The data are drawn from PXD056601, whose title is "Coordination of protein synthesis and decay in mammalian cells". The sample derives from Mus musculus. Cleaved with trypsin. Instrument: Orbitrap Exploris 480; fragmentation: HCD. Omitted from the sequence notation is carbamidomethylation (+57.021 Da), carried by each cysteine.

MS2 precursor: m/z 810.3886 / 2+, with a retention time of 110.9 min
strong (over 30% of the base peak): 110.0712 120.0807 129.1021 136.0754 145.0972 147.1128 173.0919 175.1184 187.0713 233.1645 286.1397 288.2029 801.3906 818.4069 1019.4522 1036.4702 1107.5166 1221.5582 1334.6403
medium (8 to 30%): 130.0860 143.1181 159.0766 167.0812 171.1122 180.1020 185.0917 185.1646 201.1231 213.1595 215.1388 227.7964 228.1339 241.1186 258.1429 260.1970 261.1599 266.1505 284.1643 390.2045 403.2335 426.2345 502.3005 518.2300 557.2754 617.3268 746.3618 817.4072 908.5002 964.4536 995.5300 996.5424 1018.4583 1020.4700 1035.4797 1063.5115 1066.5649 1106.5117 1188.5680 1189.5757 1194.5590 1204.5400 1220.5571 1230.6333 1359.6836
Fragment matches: 147.11 [y_1]; 801.39 [y_7]; 964.45 [y_8]; 1194.56 [y_10]; 185.09 [b_2]; 284.16 [b_3]; 426.23 [b_5]; 557.28 [b_6]; 129.10 [y_1-H2O]; 130.09 [y_1-NH3]; 167.08 [b_2-H2O]; 266.15 [b_3-H2O]; 258.14 [internal SVA]; 110.07 [immonium H]; 120.08 [immonium F]; 136.08 [immonium Y]
Peptide: PSVAAMVYPFTGDHK, strong
Modifications: none; Calculated monoisotopic mass: 1618.7814 Da; Explained intensity: 25%; Backbone bonds with an ion: 7 of 14; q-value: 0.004; Protein: ATP-citrate synthase (Acly, Q91V92); Protein positions: 514-528; Neutral mass: 1618.763 Da